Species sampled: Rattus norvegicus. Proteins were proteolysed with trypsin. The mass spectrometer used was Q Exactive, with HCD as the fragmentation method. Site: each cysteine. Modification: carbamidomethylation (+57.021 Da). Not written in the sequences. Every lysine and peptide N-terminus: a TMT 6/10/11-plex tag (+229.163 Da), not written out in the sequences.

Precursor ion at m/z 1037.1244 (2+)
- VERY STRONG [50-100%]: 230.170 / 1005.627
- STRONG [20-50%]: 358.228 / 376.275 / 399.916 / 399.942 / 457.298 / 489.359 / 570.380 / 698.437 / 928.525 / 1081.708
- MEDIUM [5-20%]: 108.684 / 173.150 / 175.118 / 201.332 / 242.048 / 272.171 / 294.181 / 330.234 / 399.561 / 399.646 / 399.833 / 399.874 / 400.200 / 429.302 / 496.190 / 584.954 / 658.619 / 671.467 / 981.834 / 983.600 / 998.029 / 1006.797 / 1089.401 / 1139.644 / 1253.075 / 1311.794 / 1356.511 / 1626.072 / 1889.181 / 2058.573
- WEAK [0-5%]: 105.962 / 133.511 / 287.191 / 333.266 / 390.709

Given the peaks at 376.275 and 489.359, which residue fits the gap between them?
Peak-to-peak difference 113.084; matches leucine or isoleucine (L/I), residue mass 113.084.

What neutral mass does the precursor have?
2072.234 Da [(m/z − 1.00728) × 2].

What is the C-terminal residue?
Residue: lysine (K).

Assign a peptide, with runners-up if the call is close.
1. GAVLQTEPLTVM[Oxidation]VLK [almost certain, 99%]

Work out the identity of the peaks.
230.170 (tag ion) | 287.191 (b1) | 330.234 (a2) | 358.228 (b2) | 376.275 (y1) | 429.302 (a3) | 457.298 (b3) | 489.359 (y2) | 570.380 (b4) | 671.467 (y4-CH4SO) | 698.437 (b5) | 928.525 (b7)

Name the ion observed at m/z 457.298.
The peak at m/z 457.298 is the ion b3, which here means the first 3 residues (GAV), charge 1+.

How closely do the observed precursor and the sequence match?
The computed m/z is 1037.1233; the error is therefore +1.0 ppm.

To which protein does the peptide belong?
Interferon activated gene 204 (Mnda, Q5U2R8), residues 211 to 225 (not unique: other genes encoding it, 1).

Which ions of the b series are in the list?
b1, b2, b3, b4, b5 and b7.